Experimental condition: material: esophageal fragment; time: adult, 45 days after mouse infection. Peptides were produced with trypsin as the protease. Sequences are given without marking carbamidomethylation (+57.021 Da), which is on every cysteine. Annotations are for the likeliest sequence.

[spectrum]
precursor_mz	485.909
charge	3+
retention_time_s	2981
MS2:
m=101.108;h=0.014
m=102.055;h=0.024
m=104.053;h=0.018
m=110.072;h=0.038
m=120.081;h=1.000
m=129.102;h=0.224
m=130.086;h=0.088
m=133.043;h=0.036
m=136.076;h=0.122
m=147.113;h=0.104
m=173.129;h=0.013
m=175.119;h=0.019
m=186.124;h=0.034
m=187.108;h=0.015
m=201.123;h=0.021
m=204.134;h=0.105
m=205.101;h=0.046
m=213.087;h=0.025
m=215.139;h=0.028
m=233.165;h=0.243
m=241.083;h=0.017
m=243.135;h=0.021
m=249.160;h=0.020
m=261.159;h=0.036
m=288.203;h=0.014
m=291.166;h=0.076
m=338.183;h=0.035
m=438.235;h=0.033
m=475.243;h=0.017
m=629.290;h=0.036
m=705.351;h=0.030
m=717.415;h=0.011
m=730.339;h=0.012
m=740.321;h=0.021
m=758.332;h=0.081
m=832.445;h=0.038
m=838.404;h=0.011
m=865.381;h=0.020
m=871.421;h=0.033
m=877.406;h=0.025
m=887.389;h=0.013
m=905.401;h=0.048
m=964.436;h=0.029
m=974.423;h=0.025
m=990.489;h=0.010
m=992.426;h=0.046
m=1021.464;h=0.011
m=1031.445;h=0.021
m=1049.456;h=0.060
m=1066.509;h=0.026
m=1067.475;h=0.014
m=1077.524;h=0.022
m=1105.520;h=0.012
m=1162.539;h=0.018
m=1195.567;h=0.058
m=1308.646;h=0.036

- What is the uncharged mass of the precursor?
  It is 1454.705 Da, since (m/z − 1.00728) × 3 gives that value.

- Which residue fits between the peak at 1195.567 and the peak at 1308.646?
  The residue mass of leucine or isoleucine (L/I) is 113.084, which matches the gap of 113.079.

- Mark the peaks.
  147.113  y1 +K
204.134  y2 +G
291.166  y3 +S
438.235  y4 +F
838.404  y7 +RDE
1066.509  y9 +EV
1195.567  y10 +E
1308.646  y11 +L
261.159  b2 +FL
129.102  y1-18
130.086  y1-17
186.124  y2-18
187.108  y2-17
233.165  a2
215.139  internal LE-28
243.135  internal LE
101.108  K immonium
102.055  E immonium
120.081  F immonium

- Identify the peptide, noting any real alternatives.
  FLEEVRDEFSGK, very high